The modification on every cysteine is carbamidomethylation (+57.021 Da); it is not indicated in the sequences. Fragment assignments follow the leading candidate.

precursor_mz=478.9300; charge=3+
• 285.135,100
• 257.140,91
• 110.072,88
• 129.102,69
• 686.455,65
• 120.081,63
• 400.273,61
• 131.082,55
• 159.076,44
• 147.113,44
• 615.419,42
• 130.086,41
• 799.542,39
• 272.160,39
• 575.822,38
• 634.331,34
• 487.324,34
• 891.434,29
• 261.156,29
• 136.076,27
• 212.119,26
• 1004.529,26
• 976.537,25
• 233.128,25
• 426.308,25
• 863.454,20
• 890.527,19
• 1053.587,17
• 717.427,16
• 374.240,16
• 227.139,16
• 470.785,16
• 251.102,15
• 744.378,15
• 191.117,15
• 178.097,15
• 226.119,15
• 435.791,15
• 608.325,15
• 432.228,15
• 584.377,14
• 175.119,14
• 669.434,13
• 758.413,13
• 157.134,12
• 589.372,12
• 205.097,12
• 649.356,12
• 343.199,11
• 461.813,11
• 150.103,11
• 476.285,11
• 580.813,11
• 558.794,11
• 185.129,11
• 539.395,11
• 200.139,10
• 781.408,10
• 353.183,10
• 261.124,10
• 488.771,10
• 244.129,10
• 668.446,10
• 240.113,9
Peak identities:
y1: 147.113
y7: 890.527
y8: 1053.587
y9(2+): 575.822
y10(2+): 649.356
b2: 285.135
y1-18: 129.102
y1-17: 130.086
a2: 257.140
internal PYAQRQ: 744.378
imm H: 110.072
imm F: 120.081
imm Y: 136.076
Possible identities: {"HFPYAQRQFLK": "90%"}
Chemical formula: C69H99N19O15
Calculated monoisotopic mass: 1433.7568 Da
Mass error: +7.9 ppm
Bond coverage: 5 of 10
Source protein: Nucleotide exchange factor SIL1 (SIL1, Q9H173)
Position in protein: 299-309
Taxon: Homo sapiens

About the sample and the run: The specimen is from Homo sapiens. The protease here was trypsin. Fragmentation = HCD.